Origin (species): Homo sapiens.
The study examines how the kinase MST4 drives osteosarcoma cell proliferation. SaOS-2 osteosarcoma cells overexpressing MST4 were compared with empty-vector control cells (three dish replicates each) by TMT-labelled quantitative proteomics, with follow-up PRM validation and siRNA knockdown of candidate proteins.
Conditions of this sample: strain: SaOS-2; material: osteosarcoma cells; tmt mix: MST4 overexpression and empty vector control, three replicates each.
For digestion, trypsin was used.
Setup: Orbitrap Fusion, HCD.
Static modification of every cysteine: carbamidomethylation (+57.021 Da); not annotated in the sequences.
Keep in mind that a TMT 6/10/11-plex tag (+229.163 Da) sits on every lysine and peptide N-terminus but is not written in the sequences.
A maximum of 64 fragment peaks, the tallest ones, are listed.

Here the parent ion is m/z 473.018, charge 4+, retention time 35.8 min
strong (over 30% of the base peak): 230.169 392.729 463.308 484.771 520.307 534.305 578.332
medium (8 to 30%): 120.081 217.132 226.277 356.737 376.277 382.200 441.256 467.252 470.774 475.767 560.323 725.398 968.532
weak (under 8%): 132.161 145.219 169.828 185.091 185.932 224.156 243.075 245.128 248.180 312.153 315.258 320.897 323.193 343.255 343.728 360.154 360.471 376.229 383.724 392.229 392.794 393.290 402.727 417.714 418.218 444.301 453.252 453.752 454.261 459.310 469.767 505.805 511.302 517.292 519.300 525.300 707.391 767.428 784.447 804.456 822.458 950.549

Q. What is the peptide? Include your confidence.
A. SRPVDPSVPFDSK
Est. probability: 99%

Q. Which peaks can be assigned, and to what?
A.
120.081: imm. F
185.091: internal-PS
217.132: internal-PF-CO
230.169: tag ion
245.128: internal-PF
312.153: internal-PVD
360.154: internal-PFD
376.277: y1+
383.724: b5-H2O++
392.729: b5++
402.727: y5-H2O++
441.256: b6++
463.308: y2+
475.767: b7-H2O++
484.771: b7++
525.300: b8-H2O++
534.305: b8++
560.323: y3-H2O+
578.332: y3+
707.391: y4-H2O+
725.398: y4+
767.428: b5-NH3+
784.447: b5+
804.456: y5-H2O+
822.458: y5+
968.532: b7+

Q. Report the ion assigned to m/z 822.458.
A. The peak at m/z 822.458 belongs to y5+, i.e. the last 5 residues (PFDSK), charge 1+.

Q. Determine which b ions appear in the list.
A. b5, b6, b7 and b8.

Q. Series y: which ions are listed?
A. y1, y2, y3, y4 and y5.